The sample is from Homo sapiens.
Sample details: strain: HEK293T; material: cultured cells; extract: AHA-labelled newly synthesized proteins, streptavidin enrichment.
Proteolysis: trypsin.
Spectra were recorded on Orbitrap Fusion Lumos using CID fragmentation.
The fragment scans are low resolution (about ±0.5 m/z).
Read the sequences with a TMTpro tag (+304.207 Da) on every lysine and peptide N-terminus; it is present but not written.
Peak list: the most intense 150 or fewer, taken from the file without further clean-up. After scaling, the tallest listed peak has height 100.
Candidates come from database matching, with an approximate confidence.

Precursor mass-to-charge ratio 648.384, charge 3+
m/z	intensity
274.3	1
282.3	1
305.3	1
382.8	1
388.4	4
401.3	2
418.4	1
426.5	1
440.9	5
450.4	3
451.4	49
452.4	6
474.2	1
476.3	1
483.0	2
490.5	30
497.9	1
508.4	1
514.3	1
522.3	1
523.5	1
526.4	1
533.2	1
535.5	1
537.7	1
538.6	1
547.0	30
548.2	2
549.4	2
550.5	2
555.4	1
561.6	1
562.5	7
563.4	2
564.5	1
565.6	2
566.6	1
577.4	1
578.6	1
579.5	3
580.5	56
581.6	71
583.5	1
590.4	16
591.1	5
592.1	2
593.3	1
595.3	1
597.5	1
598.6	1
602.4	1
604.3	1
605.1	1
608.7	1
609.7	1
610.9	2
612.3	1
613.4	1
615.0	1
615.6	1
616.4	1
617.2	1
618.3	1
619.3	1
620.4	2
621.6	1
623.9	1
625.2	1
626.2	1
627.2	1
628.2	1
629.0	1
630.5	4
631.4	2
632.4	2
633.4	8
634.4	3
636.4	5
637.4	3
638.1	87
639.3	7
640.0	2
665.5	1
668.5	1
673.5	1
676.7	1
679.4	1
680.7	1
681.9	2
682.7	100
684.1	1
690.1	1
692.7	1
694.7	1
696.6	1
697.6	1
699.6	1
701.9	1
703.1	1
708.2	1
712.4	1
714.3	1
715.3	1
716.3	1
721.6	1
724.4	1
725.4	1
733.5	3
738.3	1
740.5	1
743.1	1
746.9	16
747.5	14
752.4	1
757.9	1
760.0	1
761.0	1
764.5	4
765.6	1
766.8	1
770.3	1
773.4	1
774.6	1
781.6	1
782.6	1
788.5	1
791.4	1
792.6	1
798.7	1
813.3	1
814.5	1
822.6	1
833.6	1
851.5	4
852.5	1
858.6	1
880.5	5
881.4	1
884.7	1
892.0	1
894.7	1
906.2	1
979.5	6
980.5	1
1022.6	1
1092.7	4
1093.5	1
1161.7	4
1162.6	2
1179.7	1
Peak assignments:
451.4 → y1 +K
580.5 → y2 +E
764.5 → y4 +LA
851.5 → y5 +S
483.0 → y6++ +I
733.5 → b4
880.5 → b5 +F
979.5 → b6 +V
490.5 → b6++
1092.7 → b7 +I
547.0 → b7++
590.4 → b8++ +S
682.7 → b10++ +LA
746.9 → b11++ +E
562.5 → y2-H2O
633.4 → y3-H2O
1161.7 → b8-H2O
581.6 → b8-H2O++
638.1 → b9-H2O++
452.4 → y1 M+1
563.4 → y2-H2O M+1
765.6 → y4 M+1
852.5 → y5 M+1
881.4 → b5 M+1
980.5 → b6 M+1
1093.5 → b7 M+1
1162.6 → b8-H2O M+1
Call: DLAEFVISLAEK (confidence 0.99)
Modified residues: only the fixed ones
Theoretical neutral mass: 1942.1272 Da
Matched intensity: 74%
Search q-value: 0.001
Measured neutral mass: 1942.130 Da
Stretches of unproven order: D1-E4, L9-A10